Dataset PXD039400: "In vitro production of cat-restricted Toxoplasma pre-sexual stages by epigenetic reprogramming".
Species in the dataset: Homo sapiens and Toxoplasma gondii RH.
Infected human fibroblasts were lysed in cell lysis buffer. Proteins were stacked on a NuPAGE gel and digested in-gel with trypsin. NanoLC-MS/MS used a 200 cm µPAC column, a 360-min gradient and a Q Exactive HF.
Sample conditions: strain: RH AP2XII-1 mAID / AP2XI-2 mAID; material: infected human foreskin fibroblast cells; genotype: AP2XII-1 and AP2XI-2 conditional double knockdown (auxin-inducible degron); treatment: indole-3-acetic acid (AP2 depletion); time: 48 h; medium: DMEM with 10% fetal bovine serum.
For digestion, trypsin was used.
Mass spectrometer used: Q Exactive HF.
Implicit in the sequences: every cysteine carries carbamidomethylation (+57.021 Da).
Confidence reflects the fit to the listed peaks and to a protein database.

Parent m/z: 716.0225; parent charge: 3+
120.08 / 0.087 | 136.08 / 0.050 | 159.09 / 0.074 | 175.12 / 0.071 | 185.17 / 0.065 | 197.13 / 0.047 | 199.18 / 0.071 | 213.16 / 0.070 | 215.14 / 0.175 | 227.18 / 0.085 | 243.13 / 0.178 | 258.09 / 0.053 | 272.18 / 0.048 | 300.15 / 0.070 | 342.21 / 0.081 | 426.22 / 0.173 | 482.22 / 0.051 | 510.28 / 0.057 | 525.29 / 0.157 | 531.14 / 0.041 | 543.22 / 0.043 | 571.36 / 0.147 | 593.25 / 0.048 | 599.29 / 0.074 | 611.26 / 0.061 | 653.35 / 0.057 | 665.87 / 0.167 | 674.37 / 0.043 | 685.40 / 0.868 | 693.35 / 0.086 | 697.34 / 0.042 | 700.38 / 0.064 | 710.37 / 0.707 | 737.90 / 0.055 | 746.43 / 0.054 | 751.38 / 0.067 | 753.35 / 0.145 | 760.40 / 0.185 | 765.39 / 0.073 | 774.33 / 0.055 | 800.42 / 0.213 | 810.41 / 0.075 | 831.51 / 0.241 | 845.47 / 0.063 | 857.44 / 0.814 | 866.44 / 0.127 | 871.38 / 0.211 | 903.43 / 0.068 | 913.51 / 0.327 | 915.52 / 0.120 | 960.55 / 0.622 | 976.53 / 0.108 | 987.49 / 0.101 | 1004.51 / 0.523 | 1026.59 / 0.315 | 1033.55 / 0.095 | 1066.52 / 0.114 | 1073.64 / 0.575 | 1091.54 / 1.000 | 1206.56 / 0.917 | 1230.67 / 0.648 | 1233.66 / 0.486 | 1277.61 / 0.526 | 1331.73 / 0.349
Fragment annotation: y1 at 175.12, y3 at 426.22, y4 at 525.29, y5 at 653.35, y6 at 710.37, y7 at 857.44, y8 at 1004.51, y9 at 1091.54, y10 at 1206.56, y11 at 1277.61, y13^2+ at 753.35, b2 at 243.13, b3 at 342.21, y6-NH3 at 693.35, y8-NH3 at 987.49, b4-H2O at 510.28, a2 at 215.14, internal-LV-CO at 185.17, internal-LV at 213.16, imm. F at 120.08, imm. W at 159.09
Top candidate: ELVWLNNADSFFGQVHNR (firm, 99%)
Chemical formula: C97H140N28O28
Precursor mass error: +3.0 ppm
Share of listed intensity explained: 45%
Backbone bonds with an ion: 13 of 17
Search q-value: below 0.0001
Measured neutral mass: 2145.046 Da
Order not shown by the fragments: E1-L2, W4-L5, H16-N17
Probable second peptide in the scan: VPCIELFPLVSR (2+), giving b2 at 197.13, y5 at 571.36, b5 at 599.29, y7 at 831.51, y8 at 960.55, y9 at 1073.64, y10 at 1233.66